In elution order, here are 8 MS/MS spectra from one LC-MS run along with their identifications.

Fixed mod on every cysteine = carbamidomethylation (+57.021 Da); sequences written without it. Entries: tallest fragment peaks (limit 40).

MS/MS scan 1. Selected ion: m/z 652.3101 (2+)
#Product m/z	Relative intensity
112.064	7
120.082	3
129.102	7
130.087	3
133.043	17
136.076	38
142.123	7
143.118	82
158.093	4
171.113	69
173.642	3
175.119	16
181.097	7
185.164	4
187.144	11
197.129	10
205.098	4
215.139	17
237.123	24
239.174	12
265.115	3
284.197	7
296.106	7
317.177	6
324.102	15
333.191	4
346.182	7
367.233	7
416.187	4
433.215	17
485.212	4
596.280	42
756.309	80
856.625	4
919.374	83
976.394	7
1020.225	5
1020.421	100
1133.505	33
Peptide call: AVITYCYSGNR - 99%
Calculated monoisotopic mass: 1302.6027 Da
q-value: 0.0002
From protein: Rhodanese-like protein (TPE_1762, S6A497)
Position in protein: 159-169
Identified fragments: 175.119 (y1); 346.182 (y3); 433.215 (y4); 596.280 (y5); 756.309 (y6); 919.374 (y7); 1020.421 (y8); 1133.505 (y9); 171.113 (b2); 284.197 (b3); 158.093 (y1-NH3); 416.187 (y4-NH3); 367.233 (b4-H2O); 143.118 (a2); 187.144 (IT-CO internal); 197.129 (IT-H2O internal); 215.139 (IT internal); 296.106 (YC-CO internal); 324.102 (YC internal); 133.043 (imm(C(cam))); 136.076 (imm(Y))

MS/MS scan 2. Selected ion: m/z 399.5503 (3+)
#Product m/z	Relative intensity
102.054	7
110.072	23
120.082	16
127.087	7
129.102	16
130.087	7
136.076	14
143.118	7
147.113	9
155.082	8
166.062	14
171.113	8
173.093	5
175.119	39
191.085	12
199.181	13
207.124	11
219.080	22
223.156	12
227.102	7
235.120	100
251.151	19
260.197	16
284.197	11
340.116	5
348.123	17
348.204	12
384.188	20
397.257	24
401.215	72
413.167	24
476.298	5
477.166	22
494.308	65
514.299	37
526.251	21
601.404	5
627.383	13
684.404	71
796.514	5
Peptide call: M[Oxidation]AEEIIPHLK - 99%
Calculated monoisotopic mass: 1195.6271 Da
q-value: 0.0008
From protein: Betaine reductase complex component B subunitgamma (TPE_0062, S5ZRD6)
Position in protein: 326-335
Identified fragments: 147.113 (y1); 260.197 (y2); 397.257 (y3); 494.308 (y4); 219.080 (b2); 348.123 (b3); 477.166 (b4); 129.102 (y1-H2O); 130.087 (y1-NH3); 476.298 (y4-H2O); 155.082 (b2-CH4SO); 413.167 (b4-CH4SO); 526.251 (b5-CH4SO); 191.085 (a2); 348.204 (IPH internal); 102.054 (imm(E)); 110.072 (imm(H))
Probably co-isolated: LGIIPER (2+, m/z 399.25): 171.113 (b2); 175.119 (y1); 284.197 (b3); 401.215 (y3); 514.299 (y4); 627.383 (y5); 684.404 (y6)

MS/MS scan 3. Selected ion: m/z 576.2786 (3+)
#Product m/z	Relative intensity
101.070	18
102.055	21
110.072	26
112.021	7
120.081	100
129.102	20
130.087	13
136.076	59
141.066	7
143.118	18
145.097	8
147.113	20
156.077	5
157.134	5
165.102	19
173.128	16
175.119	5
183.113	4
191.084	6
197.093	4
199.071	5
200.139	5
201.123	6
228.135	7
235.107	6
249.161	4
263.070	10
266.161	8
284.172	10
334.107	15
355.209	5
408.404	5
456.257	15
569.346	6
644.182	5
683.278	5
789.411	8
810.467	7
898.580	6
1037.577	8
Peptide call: ADM[Oxidation]AYIGAEGYITAHK - 90%
Calculated monoisotopic mass: 1725.8032 Da
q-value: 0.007
From protein: Lipoprotein (TPE_1955, S6A8U3)
Position in protein: 86-101
Identified fragments: 147.113 (y1); 284.172 (y2); 355.209 (y3); 456.257 (y4); 569.346 (y5); 334.107 (b3); 129.102 (y1-H2O); 130.087 (y1-NH3); 266.161 (y2-H2O); 102.055 (imm(E)); 110.072 (imm(H)); 136.076 (imm(Y))

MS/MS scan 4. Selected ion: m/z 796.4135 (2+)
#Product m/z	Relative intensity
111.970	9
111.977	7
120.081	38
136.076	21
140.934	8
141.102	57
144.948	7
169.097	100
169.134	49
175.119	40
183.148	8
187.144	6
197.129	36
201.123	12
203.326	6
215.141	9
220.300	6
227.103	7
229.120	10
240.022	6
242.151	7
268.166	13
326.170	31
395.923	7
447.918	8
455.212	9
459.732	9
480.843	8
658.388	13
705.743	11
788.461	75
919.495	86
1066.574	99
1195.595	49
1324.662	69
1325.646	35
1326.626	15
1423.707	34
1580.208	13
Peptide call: APVEEFMGTIQTLR - 99%
Calculated monoisotopic mass: 1590.8076 Da
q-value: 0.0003
Identified fragments: 175.119 (y1); 788.461 (y7); 919.495 (y8); 1066.574 (y9); 1195.595 (y10); 1324.662 (y11); 1423.707 (y12); 169.097 (b2); 268.166 (b3); 141.102 (a2); 169.134 (PV-CO internal); 187.144 (TI-CO internal); 197.129 (PV internal); 201.123 (VE-CO internal); 215.141 (TI internal); 229.120 (VE internal); 242.151 (IQ internal); 326.170 (PVE internal); 455.212 (PVEE internal); 120.081 (imm(F))

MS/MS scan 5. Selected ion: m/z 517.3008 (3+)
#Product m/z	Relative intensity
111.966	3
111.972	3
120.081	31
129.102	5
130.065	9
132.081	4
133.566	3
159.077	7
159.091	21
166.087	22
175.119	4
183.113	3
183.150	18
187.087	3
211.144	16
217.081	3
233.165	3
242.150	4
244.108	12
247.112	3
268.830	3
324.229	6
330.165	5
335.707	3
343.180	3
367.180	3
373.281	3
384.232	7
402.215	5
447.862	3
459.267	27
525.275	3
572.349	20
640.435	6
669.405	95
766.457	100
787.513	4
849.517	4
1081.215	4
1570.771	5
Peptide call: LQSVGWIPPIVQGR - 90%
Calculated monoisotopic mass: 1548.8776 Da
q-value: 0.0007
From protein: Uncharacterized protein (TPE_1130, S6A3J8)
Position in protein: 221-234
Identified fragments: 175.119 (y1); 459.267 (y4); 572.349 (y5); 669.405 (y6); 766.457 (y7); 242.150 (b2); 183.150 (IP-CO internal); 211.144 (IP internal); 244.108 (GW internal); 159.091 (imm(W))

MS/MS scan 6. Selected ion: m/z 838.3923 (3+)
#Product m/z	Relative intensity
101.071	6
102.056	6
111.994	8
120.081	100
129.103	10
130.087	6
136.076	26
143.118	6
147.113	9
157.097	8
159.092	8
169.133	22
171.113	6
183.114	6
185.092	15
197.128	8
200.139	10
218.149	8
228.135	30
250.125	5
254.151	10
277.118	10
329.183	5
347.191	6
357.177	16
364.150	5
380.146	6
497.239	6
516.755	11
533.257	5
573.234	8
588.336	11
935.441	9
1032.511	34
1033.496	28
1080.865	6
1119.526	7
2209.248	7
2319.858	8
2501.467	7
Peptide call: LNEWYESPVFESPSMEQIEAK - 90%
Calculated monoisotopic mass: 2512.1468 Da
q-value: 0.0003
From protein: DNA-directed RNA polymerase subunit beta (rpoB, S6A7Z5)
Position in protein: 999-1019
Identified fragments: 147.113 (y1); 218.149 (y2); 347.191 (y3); 588.336 (y5); 935.441 (y8); 1032.511 (y9); 516.755 (y9++); 1119.526 (y10); 228.135 (b2); 357.177 (b3); 129.103 (y1-H2O); 130.087 (y1-NH3); 200.139 (a2); 329.183 (a3); 157.097 (SP-CO internal); 169.133 (PV-CO internal); 185.092 (SP internal); 197.128 (PV internal); 277.118 (FE internal); 364.150 (FES internal); 380.146 (YES internal); 573.234 (PSMEQ internal); 101.071 (imm(Q)); 102.056 (imm(E)); 120.081 (imm(F)); 136.076 (imm(Y)); 159.092 (imm(W))

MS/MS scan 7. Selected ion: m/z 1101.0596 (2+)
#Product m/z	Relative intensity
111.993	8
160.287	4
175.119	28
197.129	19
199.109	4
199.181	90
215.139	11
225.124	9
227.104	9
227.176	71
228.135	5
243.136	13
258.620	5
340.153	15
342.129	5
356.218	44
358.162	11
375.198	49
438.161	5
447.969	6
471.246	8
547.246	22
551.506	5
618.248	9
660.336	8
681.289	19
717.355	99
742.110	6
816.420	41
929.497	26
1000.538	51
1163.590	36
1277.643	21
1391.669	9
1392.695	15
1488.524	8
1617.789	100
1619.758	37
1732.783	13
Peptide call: IIELDPENNYALVGLGDAER - 99%
Calculated monoisotopic mass: 2200.1012 Da
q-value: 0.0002
From protein: TPR protein (TPE_1900, S6A8T2)
Position in protein: 71-90
Identified fragments: 175.119 (y1); 375.198 (y3); 547.246 (y5); 660.336 (y6); 717.355 (y7); 816.420 (y8); 929.497 (y9); 1000.538 (y10); 1163.590 (y11); 1277.643 (y12); 1391.669 (y13); 1617.789 (y15); 1732.783 (y16); 227.176 (b2); 356.218 (b3); 199.181 (a2); 199.109 (PE-CO internal); 215.139 (IE-CO internal); 225.124 (IE-H2O internal); 227.104 (PE internal); 228.135 (GLG internal); 243.136 (IE internal); 342.129 (DPE internal); 358.162 (ELD internal); 471.246 (IELD internal); 618.248 (PENNY internal)

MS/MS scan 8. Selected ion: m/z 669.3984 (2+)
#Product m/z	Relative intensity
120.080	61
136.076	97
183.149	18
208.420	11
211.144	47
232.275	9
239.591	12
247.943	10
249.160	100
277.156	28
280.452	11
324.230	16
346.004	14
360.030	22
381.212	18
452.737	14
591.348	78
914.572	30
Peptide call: YLFPLLPLSFK - 90%
Calculated monoisotopic mass: 1336.7795 Da
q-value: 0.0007
From protein: Uncharacterized protein (TPE_1688, S5ZV88)
Position in protein: 134-144
Identified fragments: 381.212 (y3); 591.348 (y5); 914.572 (y8); 277.156 (b2); 249.160 (a2); 183.149 (PL-CO internal); 211.144 (PL internal); 324.230 (PLL internal); 120.080 (imm(F)); 136.076 (imm(Y))

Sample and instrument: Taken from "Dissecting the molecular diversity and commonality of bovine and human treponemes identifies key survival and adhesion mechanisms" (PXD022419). Sample details: organism: Treponema pedis; material: cell pellet. Digestion of the proteins employed trypsin. Mass spectrometer used: Q Exactive.